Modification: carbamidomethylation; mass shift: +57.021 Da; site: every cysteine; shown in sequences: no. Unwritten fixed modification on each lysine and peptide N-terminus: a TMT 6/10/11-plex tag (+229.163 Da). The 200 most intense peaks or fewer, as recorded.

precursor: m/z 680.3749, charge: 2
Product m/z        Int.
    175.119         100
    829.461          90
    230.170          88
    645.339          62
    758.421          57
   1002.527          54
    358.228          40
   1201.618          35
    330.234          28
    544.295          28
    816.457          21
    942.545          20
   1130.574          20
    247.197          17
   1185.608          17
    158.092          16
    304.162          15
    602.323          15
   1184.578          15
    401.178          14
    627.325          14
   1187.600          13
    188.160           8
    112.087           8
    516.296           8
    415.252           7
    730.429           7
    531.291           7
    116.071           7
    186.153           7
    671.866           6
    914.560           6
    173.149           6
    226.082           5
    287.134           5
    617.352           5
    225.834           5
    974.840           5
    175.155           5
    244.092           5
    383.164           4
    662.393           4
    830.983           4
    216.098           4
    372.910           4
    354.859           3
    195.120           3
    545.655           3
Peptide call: QGETLALNER 0.99
Molecular formula: C54[13C]4H99N16[15N]O20; Precursor mass error: -0.3 ppm; Intensity explained: 81%; Precursor neutral mass: 1358.735 Da
Peak assignments: 112.087 = immonium R-NH3; 158.092 = y1-NH3; 175.119 = y1; 216.098 = int. NE-CO; 226.082 = int. NE-H2O; 230.170 = tag ion; 244.092 = int. NE; 287.134 = y2-NH3; 304.162 = y2; 330.234 = a1; 358.228 = b1; 401.178 = y3-NH3; 415.252 = b2; 516.296 = a3; 531.291 = y4; 544.295 = b3; 602.323 = y5; 627.325 = b4-H2O; 645.339 = b4; 671.866 = parent-NH3++; 730.429 = a5; 758.421 = b5; 816.457 = y7; 829.461 = b6; 942.545 = b7; 1002.527 = y9; 1185.608 = b9

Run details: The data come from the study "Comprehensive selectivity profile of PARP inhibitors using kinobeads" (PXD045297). Sample: Homo sapiens. Proteins were proteolysed with trypsin.